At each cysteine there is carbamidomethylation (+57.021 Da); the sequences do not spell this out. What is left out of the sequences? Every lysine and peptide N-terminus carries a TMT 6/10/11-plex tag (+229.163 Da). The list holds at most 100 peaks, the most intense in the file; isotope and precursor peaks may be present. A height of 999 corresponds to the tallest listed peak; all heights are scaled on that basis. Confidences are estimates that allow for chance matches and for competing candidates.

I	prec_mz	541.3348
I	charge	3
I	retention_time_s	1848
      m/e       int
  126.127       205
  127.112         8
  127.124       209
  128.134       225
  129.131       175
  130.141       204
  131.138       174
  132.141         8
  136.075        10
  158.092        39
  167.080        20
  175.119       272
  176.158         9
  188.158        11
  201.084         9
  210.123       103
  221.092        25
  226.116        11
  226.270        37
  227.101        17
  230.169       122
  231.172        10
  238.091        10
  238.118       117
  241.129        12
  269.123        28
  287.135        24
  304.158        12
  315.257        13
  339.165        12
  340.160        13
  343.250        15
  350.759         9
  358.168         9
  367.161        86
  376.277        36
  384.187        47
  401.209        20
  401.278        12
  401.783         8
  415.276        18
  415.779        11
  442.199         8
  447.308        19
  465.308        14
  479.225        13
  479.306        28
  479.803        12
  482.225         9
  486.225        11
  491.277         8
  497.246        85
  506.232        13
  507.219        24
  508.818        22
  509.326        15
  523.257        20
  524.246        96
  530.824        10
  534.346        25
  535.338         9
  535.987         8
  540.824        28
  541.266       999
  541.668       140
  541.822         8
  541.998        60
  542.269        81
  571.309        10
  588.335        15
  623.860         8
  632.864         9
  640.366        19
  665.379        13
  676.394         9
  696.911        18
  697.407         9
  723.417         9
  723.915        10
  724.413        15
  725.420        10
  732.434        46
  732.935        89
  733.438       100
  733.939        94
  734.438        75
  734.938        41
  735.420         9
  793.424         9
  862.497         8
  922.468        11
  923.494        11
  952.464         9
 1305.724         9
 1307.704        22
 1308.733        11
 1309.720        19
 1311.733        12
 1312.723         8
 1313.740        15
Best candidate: LKEQMSAK (90%)
PTMs: only the fixed ones; Theoretical neutral mass: 1620.9841 Da; Intensity explained: 32%; Bonds covered: 7 of 7; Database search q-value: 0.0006; From protein: Exocyst complex component 6 (EXOC6, Q8TAG9); Residues: 145-152; Precursor neutral mass: 1620.983 Da
Peak identities: 126.127 (reporter ion), 127.124 (reporter ion), 128.134 (reporter ion), 129.131 (reporter ion), 130.141 (reporter ion), 131.138 (reporter ion), 132.141 (reporter ion isotope), 230.169 (cleaved tag), 231.172 (cleaved tag isotope), 315.257 (a1+), 343.250 (b1+), 350.759 (b2++), 376.277 (y1+), 415.276 (b3++), 415.779 (b3++ isotope), 447.308 (y2+), 479.306 (b4++), 479.803 (b4++ isotope), 534.346 (y3+), 588.335 (b6++), 623.860 (b7++), 640.366 (y7++), 665.379 (y4+), 793.424 (y5+), 922.468 (y6+)

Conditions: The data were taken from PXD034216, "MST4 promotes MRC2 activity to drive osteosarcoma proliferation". Sample origin: Homo sapiens. The sample: strain: SaOS-2; material: osteosarcoma cells; tmt mix: MST4 overexpression and empty vector control, three replicates each. Enzyme: trypsin. Instrument = Orbitrap Fusion; fragmentation = HCD.